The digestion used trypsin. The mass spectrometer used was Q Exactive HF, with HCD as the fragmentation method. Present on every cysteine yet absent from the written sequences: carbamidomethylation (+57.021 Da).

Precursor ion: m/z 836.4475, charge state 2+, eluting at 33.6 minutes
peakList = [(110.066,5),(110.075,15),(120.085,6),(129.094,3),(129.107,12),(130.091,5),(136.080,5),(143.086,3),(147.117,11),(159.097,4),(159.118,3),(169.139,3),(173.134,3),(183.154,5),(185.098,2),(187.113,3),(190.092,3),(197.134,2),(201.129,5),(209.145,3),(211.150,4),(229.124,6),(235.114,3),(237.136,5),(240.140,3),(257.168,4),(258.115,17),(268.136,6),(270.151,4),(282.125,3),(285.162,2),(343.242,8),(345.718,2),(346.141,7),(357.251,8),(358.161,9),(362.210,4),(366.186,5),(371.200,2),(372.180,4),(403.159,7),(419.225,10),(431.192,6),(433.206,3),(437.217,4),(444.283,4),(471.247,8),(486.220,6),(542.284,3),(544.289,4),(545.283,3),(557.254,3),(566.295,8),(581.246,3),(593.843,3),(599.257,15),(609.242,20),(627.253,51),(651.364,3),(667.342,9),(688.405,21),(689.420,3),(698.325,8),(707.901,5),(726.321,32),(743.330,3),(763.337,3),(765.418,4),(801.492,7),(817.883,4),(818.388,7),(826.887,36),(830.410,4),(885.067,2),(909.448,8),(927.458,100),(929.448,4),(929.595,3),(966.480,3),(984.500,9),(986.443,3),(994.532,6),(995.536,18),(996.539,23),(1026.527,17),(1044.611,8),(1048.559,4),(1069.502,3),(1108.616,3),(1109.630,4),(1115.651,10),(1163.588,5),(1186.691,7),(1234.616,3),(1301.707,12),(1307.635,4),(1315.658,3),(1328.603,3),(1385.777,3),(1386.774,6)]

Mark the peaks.
m/z 357.251: y3
m/z 371.200: b4
m/z 444.283: y4
m/z 486.220: b5
m/z 557.254: b6
m/z 593.843: y11++
m/z 651.364: y12++
m/z 688.405: y6
m/z 707.901: y13++
m/z 743.330: b8
m/z 765.418: y14++
m/z 801.492: y7
m/z 929.595: y8
m/z 966.480: b10-H2O
m/z 984.500: b10
m/z 1044.611: y9
m/z 1115.651: y10
m/z 1186.691: y11
m/z 1301.707: y12
m/z 1315.658: b13

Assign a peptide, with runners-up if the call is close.
AADLDAADKLPFSPIK - 99%

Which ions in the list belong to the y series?
y3, y4, y6, y7, y8, y9, y10, y11, y12, y13 and y14.

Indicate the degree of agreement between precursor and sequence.
The calculated m/z comes out at 836.4512, for an error of -4.5 ppm.

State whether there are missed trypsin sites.
The sequence shows 1: after K9.